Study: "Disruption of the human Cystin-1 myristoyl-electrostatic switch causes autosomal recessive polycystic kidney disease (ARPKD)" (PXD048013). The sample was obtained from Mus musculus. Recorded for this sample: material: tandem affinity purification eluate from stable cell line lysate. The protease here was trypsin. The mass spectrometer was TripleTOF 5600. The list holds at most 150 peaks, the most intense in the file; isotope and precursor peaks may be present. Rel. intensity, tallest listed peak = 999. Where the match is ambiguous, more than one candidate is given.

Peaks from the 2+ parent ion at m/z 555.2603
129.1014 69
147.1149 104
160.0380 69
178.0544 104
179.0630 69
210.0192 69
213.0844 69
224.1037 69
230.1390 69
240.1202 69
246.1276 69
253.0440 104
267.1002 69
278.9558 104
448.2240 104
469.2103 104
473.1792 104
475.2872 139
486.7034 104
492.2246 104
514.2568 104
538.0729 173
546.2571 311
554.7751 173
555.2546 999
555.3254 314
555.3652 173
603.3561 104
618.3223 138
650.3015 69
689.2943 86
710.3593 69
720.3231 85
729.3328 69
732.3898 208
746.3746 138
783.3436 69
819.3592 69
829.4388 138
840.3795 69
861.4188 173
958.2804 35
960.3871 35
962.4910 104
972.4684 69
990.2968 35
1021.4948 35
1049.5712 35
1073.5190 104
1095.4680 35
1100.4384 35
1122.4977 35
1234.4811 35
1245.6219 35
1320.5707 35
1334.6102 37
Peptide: M(+15.99)TEEQQSLK (0.99)
Modifications: oxidation on M1; Theoretical neutral mass: 1108.5070 Da; Matched intensity: 20%; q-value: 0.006; Taxon: Mus musculus; Observed mass: 1108.506 Da; Order taken from the database: Q6-L8
What each peak is: 147.1149 y(1), 475.2872 y(4), 603.3561 y(5), 732.3898 y(6), 861.4188 y(7), 962.4910 y(8), 129.1014 y(1)-18, 546.2571 precursor-18^2